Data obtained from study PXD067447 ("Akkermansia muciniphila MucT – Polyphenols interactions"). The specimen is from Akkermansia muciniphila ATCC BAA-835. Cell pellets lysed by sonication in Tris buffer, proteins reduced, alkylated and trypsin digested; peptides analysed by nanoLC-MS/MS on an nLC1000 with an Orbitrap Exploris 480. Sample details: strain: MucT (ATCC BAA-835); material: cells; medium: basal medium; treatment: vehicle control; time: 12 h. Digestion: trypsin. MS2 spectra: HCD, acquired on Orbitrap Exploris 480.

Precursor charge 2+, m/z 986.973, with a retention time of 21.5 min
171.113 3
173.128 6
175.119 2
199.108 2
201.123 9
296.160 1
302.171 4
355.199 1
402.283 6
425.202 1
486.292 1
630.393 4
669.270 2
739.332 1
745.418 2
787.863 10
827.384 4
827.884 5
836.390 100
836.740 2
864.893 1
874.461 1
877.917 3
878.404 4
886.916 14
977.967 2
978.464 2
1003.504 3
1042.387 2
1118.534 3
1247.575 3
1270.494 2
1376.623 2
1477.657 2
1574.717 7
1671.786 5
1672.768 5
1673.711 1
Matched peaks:
171.113 → internal-TP-CO
173.128 → a2
175.119 → y1
199.108 → internal-TP
201.123 → b2
296.160 → internal-TPP
302.171 → b3
402.283 → y3
425.202 → internal-PPTE
630.393 → y5
669.270 → internal-PPTEED
739.332 → y12 2+
745.418 → y6
787.863 → y13 2+
827.384 → y14-H2O 2+
827.884 → y14-NH3 2+
836.390 → y14 2+
874.461 → y7
878.404 → y15-NH3 2+
886.916 → y15 2+
977.967 → precursor-H2O 2+
978.464 → precursor-NH3 2+
1003.504 → y8
1118.534 → y9
1247.575 → y10
1376.623 → y11
1477.657 → y12
1574.717 → y13
Proposed peptide: TVTPPTEEDEEDLDKVR
Certainty: near certain, 99%
Modified residues: none | Formula: C82H133N21O35 | Monoisotopic mass: 1971.9273 Da | Species: Akkermansia muciniphila | Observed mass: 1971.931 Da | Order not shown by the fragments: T1-V2, L13-D14, K15-V16